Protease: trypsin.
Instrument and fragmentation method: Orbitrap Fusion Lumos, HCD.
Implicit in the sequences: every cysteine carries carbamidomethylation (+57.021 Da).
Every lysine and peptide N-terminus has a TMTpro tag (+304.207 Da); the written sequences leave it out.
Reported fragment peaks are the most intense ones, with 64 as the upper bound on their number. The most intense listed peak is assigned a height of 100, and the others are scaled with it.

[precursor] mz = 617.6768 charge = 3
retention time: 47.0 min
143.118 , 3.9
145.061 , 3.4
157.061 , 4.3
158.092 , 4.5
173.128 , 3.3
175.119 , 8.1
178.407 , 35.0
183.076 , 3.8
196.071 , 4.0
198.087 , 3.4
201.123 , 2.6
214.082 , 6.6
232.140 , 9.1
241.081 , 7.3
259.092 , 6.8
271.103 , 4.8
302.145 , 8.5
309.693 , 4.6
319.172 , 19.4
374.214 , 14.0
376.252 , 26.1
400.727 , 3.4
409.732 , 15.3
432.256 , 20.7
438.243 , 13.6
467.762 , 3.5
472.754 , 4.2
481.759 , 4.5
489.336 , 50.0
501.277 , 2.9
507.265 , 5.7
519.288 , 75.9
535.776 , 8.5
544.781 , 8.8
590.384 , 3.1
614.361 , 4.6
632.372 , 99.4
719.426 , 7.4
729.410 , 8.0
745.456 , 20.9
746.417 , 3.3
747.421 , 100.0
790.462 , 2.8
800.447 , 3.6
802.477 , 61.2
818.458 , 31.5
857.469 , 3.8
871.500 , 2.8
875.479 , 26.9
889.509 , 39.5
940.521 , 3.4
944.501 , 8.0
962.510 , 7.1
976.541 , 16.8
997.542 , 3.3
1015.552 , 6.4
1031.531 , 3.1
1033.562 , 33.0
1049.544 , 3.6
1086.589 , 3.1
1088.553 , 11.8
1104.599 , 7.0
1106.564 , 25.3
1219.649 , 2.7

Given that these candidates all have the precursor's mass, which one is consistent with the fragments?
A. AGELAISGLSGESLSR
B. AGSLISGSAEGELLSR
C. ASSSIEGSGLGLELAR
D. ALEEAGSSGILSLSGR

Option D. Matched b and y ion counts: 2 for A, 2 for B, 2 for C and 21 for D.

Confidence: secure
Explained peaks:
747.42  b4
632.37  y6
519.29  y5
802.48  y8
489.34  b2
889.51  y9
1033.56  y11
818.46  b5
875.48  b6
376.25  b1
1106.56  b9
745.46  y7
432.26  y4
319.17  y3
976.54  y10
1088.55  b9-H2O
232.14  y2
302.15  y3-NH3
175.12  y1
729.41  b4-H2O
944.50  b7-H2O
719.43  a4
241.08  int EE-H2O
962.51  b7
1104.60  y12
259.09  int EE
1015.55  y11-H2O
614.36  y6-H2O
158.09  y1-NH3
857.47  b6-H2O
800.45  b5-H2O
1049.54  b8
145.06  int GS
173.13  int LS-CO
1031.53  b8-H2O
590.38  a3
1086.59  y12-H2O
501.28  y5-H2O
790.46  a5
871.50  y9-H2O
1219.65  b10
201.12  int LS